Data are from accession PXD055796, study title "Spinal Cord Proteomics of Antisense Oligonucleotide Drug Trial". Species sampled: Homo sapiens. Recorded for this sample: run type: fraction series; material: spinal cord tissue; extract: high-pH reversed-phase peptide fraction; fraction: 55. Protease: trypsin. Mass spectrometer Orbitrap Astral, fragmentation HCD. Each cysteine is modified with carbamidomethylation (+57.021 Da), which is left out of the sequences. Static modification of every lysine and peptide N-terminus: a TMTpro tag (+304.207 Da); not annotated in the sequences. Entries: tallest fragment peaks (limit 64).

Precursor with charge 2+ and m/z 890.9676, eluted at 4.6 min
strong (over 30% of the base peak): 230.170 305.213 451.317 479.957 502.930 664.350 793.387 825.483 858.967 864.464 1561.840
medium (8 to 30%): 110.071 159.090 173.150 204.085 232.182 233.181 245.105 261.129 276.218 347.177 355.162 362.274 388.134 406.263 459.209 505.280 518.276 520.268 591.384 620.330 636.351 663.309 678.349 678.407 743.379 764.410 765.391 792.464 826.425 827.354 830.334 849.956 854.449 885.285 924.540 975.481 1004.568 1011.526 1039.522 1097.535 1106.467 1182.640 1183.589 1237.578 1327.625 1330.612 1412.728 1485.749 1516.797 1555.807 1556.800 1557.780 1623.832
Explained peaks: cleaved tag = 305.213, b1 = 406.263, y1 = 451.317, a3 = 636.351, b3 = 664.350, y4-CH4SO = 678.407, a4 = 765.391, b4 = 793.387, precursor-CH4SO++ = 858.967, y6-CH4SO = 924.540, a6 = 1011.526, b6 = 1039.522, b8 = 1183.589, b9 = 1330.612
Putative peptide: TEEEVFSGM(+15.99)K - secure
Modifications: oxidation on M9 | Monoisotopic mass: 1779.9210 Da | Share of listed intensity explained: 32% | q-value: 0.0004 | From protein: Versican core protein (VCAN, P13611) | Protein's organism: Homo sapiens | Measured neutral mass: 1779.921 Da